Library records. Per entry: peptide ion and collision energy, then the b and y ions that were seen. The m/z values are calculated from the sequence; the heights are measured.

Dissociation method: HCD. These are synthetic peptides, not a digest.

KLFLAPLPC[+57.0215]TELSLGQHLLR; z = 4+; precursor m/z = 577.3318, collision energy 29
175.119[7] <y1>
242.186[2] <b2>
269.677[2] <y4 2+>
287.192[2] <b5 2+>
288.203[6] <y2>
335.718[13] <b6 2+>
362.217[3] <y6 2+>
389.255[2] <b3>
401.287[6] <y3>
418.759[5] <y7 2+>
440.786[1] <b8 2+>
462.275[9] <y8 2+>
502.339[8] <b4>
508.605[97] <y13 3+>
518.817[13] <y9 2+>
538.346[12] <y4>
546.299[1] <y14 3+>
573.376[100] <b5>
583.338[7] <y10 2+>
633.862[23] <y11 2+>
666.405[5] <y5>
670.429[18] <b6>
713.877[18] <y12 2+>
723.426[28] <y6>
762.404[79] <y13 2+>
783.513[51] <b7>
818.946[2] <y14 2+>
836.510[10] <y7>
923.542[19] <y8>
1036.626[10] <y9>
1165.669[5] <y10>
1266.716[7] <y11>

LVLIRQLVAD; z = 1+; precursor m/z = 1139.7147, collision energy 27
326.244[13] <b3>
595.429[34] <b5>
701.394[7] <y6>
723.488[14] <b6>
836.572[10] <b7>
935.640[20] <b8>
1006.677[100] <b9>

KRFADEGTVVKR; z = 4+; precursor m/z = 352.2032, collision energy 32
175.119[73] <y1>
201.645[6] <y3 2+>
251.179[5] <y4 2+>
252.158[1] <b4 2+>
285.203[4] <b2>
301.703[4] <y5 2+>
303.214[73] <y2>
309.672[7] <b5 2+>
330.214[6] <y6 2+>
374.193[2] <b6 2+>
394.735[2] <y7 2+>
402.282[100] <y3>
402.704[4] <b7 2+>
426.570[1] <y11 3+>
432.272[2] <b3>
452.248[2] <y8 2+>
453.227[3] <b8 2+>
487.767[1] <y9 2+>
501.351[30] <y4>
503.309[6] <b4>
602.398[5] <y5>
618.336[8] <b5>
659.420[17] <y6>
747.378[3] <b6>
804.400[9] <b7>
903.489[2] <y8>
905.448[3] <b8>